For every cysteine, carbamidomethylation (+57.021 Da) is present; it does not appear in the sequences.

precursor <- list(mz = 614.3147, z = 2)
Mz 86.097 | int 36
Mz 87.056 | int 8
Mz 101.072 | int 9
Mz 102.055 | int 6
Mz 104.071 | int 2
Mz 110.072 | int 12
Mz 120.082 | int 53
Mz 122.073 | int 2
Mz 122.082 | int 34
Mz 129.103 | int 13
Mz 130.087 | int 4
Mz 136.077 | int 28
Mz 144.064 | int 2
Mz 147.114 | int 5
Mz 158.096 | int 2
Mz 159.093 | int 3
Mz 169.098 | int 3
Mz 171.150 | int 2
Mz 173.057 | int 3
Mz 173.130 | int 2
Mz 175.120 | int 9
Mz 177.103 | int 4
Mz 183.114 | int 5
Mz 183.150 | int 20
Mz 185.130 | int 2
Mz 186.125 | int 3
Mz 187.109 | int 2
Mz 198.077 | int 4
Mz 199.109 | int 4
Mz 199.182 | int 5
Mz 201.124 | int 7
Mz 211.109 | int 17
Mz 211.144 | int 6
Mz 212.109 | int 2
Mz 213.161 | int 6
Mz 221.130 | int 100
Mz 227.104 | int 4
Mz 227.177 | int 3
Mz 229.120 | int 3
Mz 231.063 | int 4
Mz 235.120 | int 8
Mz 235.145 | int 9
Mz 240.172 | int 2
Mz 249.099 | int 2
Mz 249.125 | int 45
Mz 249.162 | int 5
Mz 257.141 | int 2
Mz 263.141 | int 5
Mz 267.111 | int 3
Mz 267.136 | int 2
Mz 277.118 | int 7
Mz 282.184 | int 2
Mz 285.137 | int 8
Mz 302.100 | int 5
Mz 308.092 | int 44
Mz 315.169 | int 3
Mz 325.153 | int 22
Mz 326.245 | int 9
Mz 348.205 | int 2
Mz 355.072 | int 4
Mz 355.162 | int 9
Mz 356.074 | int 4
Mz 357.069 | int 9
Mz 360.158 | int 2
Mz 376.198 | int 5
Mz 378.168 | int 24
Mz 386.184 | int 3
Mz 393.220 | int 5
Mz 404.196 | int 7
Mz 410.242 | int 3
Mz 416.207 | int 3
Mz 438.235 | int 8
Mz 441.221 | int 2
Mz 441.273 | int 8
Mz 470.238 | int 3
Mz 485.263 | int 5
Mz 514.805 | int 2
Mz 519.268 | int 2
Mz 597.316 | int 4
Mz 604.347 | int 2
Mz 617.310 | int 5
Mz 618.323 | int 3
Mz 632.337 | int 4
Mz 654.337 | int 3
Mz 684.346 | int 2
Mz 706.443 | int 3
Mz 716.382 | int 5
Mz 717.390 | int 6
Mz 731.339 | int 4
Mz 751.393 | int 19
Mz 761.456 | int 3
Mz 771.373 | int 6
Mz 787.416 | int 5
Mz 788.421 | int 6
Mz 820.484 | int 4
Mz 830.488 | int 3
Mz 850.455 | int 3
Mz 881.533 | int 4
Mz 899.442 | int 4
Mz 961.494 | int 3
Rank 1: TFEVPHLHFT
Confidence: 95%
Chemical formula: C59H82N14O15
Share of listed intensity explained: 40%
Bonds covered: 6 of 9
Specificity: one end was not made by the enzyme
Residues the ladder does not order: T1-F2, H6-L7, F9-T10
Annotation: 86.097 is imm(L/I), 102.055 is y1-H2O, 110.072 is imm(H), 120.082 is imm(F), 221.130 is a2, 249.125 is b2, 267.136 is y2, 348.205 is internal PHL, 360.158 is b3-H2O, 376.198 is y6++, 378.168 is b3, 386.184 is y3-H2O, 404.196 is y3, 485.263 is internal PHLH, 632.337 is internal PHLHF, 654.337 is y5, 751.393 is y6, 850.455 is y7, 961.494 is b8

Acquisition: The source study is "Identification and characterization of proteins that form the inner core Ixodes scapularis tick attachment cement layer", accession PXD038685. Species listed for the study: Ixodes scapularis and Oryctolagus cuniculus. Experimental condition: extract: urea protein extract, trypsin digest. Digestion of the proteins employed trypsin. Note that the instrument was Q Exactive HF.